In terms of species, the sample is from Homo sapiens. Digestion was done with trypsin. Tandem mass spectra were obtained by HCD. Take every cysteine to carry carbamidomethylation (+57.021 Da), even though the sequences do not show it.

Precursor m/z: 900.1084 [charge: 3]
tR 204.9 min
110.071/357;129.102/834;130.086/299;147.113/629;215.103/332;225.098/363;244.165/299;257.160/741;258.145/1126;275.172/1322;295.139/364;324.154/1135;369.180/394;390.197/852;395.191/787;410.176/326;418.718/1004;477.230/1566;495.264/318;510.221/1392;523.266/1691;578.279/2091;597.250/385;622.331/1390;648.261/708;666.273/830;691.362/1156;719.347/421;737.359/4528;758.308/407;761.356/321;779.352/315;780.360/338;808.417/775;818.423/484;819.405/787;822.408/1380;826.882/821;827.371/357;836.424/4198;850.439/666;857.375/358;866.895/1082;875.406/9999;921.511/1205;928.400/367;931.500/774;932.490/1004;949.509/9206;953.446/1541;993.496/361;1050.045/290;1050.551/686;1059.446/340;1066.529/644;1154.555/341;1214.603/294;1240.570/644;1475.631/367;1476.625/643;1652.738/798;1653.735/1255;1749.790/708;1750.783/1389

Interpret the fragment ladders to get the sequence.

The precursor has m/z 900.1084 and charge 3+, which gives a neutral mass of 2697.303 Da.

y ladder, starting at 19.018 for water plus a proton, read from the C-terminus:
y1 147.113: +128.095 = K
y2 275.172: +128.059 = Q
y3 390.197: +115.025 = D
y4 477.230: +87.033 = S
y5 578.279: +101.049 = T
y6 691.362: +113.083 = L/I
y7 822.408: +131.046 = M
y8 953.446: +131.038 = M
y9 1066.529: +113.083 = L/I
y ion 1652.738: +586.209 = a gap, left open
y ion 1749.790: +97.052 = P
Remainder from the last y ion to MH+: 948.52 = a gap, left open

Start at 1.007 (a proton) and follow the b series from the N-terminus:
b2 225.098: +224.091 = a gap that fits H + S (order open)
b4 410.176: +185.078 = a gap that fits A + N, or G + Q (order open)
b5 523.266: +113.090 = L/I
b6 622.331: +99.065 = V
b7 737.359: +115.028 = D
b8 836.424: +99.065 = V
b9 949.509: +113.085 = L/I

Partial sequence: <224.091><185.078>LVDVLP<586.209>LMMLTSDQK. I and L are not distinguished.

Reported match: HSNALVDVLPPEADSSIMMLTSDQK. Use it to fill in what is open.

224.091 = HS (calculated 224.091)
185.078 = NA (calculated 185.080)
586.209 = PEADSS (calculated 586.223)
The peptide's calculated mass is 2697.299 Da.

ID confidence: 0.99
What each peak is:
Imm-H 110.071
y1-18 129.102
y1-17 130.086
y1 147.113
int. VD 215.103
b2 225.098
y2-18 257.160
y2-17 258.145
y2 275.172
int. PPE 324.154
b7^2+ 369.180
y3 390.197
int. PPEA 395.191
b4 410.176
b8^2+ 418.718
y4 477.230
a5 495.264
int. PPEAD 510.221
b5 523.266
y5 578.279
int. PPEADS 597.250
b6 622.331
y6 691.362
b7-18 719.347
b7 737.359
b8-18 818.423
b8-17 819.405
y7 822.408
y15^2+ 826.882
b8 836.424
y16-17^2+ 866.895
y16^2+ 875.406
a9 921.511
b9-18 931.500
b9-17 932.490
b9 949.509
y8 953.446
y9 1066.529
y11 1240.570
y15 1652.738
y15 isotope 1653.735
y16 1749.790
y16 isotope 1750.783